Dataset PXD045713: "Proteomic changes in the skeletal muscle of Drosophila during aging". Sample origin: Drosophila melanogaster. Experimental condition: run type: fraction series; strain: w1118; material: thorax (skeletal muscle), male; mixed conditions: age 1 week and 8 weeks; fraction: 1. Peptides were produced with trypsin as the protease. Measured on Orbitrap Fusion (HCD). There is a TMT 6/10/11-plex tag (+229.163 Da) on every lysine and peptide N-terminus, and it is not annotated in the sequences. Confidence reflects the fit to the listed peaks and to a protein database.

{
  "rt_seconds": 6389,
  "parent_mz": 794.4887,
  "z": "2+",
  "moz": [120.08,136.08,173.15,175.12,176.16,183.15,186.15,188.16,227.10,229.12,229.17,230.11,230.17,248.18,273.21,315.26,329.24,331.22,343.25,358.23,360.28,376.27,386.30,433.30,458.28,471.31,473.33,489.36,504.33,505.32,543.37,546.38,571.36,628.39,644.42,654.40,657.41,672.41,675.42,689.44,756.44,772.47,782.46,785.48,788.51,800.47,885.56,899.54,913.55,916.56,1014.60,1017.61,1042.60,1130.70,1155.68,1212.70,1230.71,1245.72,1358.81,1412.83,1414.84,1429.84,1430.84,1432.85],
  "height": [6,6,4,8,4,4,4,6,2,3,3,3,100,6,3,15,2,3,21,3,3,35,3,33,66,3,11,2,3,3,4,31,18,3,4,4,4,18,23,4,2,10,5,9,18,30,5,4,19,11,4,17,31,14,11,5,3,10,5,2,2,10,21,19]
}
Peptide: LDLTQLELGK
Probability: 99%
Chemical formula: C66[13C]8H128N14[15N]2O21; Monoisotopic mass: 1586.9649 Da; Share of listed intensity explained: 78%; Cleavages seen: 9 of 9
Ions assigned: 229.12 [internal-DL], 230.11 [internal-TQ], 230.17 [cleaved tag], 315.26 [a(1)], 343.25 [b(1)], 376.27 [y(1)], 433.30 [y(2)], 458.28 [b(2)], 543.37 [a(3)], 546.38 [y(3)], 571.36 [b(3)], 644.42 [a(4)], 654.40 [b(4)-H2O], 657.41 [y(4)-H2O], 672.41 [b(4)], 675.42 [y(4)], 772.47 [a(5)], 782.46 [b(5)-H2O], 785.48 [parent-H2O(2+)], 788.51 [y(5)], 800.47 [b(5)], 885.56 [a(6)], 899.54 [y(6)-NH3], 913.55 [b(6)], 916.56 [y(6)], 1014.60 [a(7)], 1017.61 [y(7)], 1042.60 [b(7)], 1130.70 [y(8)], 1155.68 [b(8)], 1212.70 [b(9)], 1245.72 [y(9)]